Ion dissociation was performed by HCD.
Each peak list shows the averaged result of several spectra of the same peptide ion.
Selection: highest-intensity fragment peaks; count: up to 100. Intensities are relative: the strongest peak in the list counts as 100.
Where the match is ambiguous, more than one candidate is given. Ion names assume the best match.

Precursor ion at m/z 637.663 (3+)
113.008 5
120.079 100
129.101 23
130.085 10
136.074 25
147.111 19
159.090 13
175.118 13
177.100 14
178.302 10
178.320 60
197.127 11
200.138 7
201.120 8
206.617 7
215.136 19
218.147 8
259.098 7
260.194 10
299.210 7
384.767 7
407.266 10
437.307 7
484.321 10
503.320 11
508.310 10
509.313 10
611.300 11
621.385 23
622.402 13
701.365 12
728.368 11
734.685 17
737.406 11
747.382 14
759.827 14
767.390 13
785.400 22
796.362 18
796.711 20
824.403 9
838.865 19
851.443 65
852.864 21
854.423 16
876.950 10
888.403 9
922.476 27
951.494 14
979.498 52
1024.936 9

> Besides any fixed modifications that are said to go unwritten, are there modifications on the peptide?
Yes. Present: deamidation on N11.

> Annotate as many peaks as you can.
- y1+, 147.11
- y2+, 260.19
- y3+, 407.27
- y4+, 508.31
- y5+, 621.39
- y7+, 851.44
- y8+, 922.48
- y9+, 979.50
- b6+, 728.37
- b7+, 785.40
- y1-H2O+, 129.10
- y1-NH3+, 130.09
- b5-H2O+, 611.30
- b7-H2O+, 767.39
- a2+, 215.14
- imm(F), 120.08

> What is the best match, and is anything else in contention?
ELKEEVGFGAN(deam)DLTFLK
Confidence: confident

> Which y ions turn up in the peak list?
y1, y2, y3, y4, y5, y7, y8 and y9.

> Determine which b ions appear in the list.
b6 and b7.